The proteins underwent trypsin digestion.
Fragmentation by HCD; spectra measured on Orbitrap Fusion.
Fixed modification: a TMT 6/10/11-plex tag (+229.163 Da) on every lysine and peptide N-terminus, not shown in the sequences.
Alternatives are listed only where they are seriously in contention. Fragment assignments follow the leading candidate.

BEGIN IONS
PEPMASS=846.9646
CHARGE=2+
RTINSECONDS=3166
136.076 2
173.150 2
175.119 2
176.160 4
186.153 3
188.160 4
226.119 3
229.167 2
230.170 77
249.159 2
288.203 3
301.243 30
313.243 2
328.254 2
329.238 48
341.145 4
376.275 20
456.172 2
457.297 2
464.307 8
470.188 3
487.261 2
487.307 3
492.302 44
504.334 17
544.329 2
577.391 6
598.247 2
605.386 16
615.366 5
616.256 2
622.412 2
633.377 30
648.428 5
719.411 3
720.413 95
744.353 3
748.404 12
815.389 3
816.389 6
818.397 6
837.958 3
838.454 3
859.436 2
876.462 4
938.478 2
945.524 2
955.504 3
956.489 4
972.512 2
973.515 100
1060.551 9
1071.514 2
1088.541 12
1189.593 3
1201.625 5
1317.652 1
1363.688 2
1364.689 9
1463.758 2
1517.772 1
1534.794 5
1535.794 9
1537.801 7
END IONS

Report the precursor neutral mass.
From (m/z − 1.00728) × 2 we get 1691.915 Da.

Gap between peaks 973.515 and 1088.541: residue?
Here the gap is 115.026, a match for aspartate (D) with its residue mass of 115.027.

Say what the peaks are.
* 376.275 = y1 +K
* 504.334 = y2 +Q
* 633.377 = y3 +E
* 748.404 = y4 +D
* 876.462 = y5 +Q
* 973.515 = y6 +P
* 487.261 = y6^2
* 1088.541 = y7 +D
* 1201.625 = y8 +I
* 1364.689 = y9 +Y
* 329.238 = b1 +V
* 492.302 = b2 +Y
* 605.386 = b3 +I
* 720.413 = b4 +D
* 945.524 = b6 +PQ
* 1060.551 = b7 +D
* 1189.593 = b8 +E
* 1317.652 = b9 +Q
* 487.307 = y2-NH3
* 615.366 = y3-H2O
* 859.436 = y5-NH3
* 955.504 = y6-H2O
* 956.489 = y6-NH3
* 1071.514 = y7-NH3
* 301.243 = a1
* 464.307 = a2
* 577.391 = a3
* 837.958 = precursor-H2O^2
* 838.454 = precursor-NH3^2
* 226.119 = int PQ
* 341.145 = int DPQ
* 456.172 = int DPQD
* 470.188 = int PQDE
* 598.247 = int PQDEQ
* 136.076 = imm Y
* 230.170 = whole tag

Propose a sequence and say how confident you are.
{"VYIDPQDEQK": "almost certain, 99%"}